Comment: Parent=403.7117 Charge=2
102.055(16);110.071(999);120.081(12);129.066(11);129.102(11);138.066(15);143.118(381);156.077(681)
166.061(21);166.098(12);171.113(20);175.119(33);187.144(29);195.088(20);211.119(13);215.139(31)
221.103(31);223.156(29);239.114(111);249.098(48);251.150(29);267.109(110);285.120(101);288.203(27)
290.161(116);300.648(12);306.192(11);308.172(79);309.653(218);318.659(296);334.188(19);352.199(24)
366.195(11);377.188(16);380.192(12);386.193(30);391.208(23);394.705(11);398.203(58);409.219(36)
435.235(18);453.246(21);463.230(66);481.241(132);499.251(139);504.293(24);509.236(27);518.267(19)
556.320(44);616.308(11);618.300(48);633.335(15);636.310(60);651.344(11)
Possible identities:
- GIHTLEH | 98%
Monoisotopic mass: 805.4083 Da; Precursor mass error: +0.7 ppm; Neutral mass: 805.409 Da; Cleavage: one end was not made by the enzyme
Assignments: [(102.055, "immonium E"), (110.071, "immonium H"), (138.066, "y1-H2O"), (143.118, "a2"), (156.077, "y1"), (171.113, "b2"), (187.144, "int TL-CO"), (211.119, "int HT-CO"), (215.139, "int TL"), (221.103, "int HT-H2O"), (223.156, "int IH-CO"), (239.114, "int HT"), (251.150, "int IH"), (267.109, "y2-H2O"), (285.120, "y2"), (290.161, "b3-H2O"), (308.172, "b3"), (309.653, "y5-H2O++"), (318.659, "y5++"), (334.188, "int IHT-H2O"), (352.199, "int IHT"), (366.195, "y6-H2O++"), (380.192, "y3-H2O"), (391.208, "b4-H2O"), (394.705, "precursor-H2O++"), (398.203, "y3"), (409.219, "b4"), (481.241, "y4-H2O"), (499.251, "y4"), (504.293, "b5-H2O"), (618.300, "y5-H2O"), (633.335, "b6-H2O"), (636.310, "y5"), (651.344, "b6")]

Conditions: Peptides were generated by digestion with trypsin. Method used for fragmentation: HCD.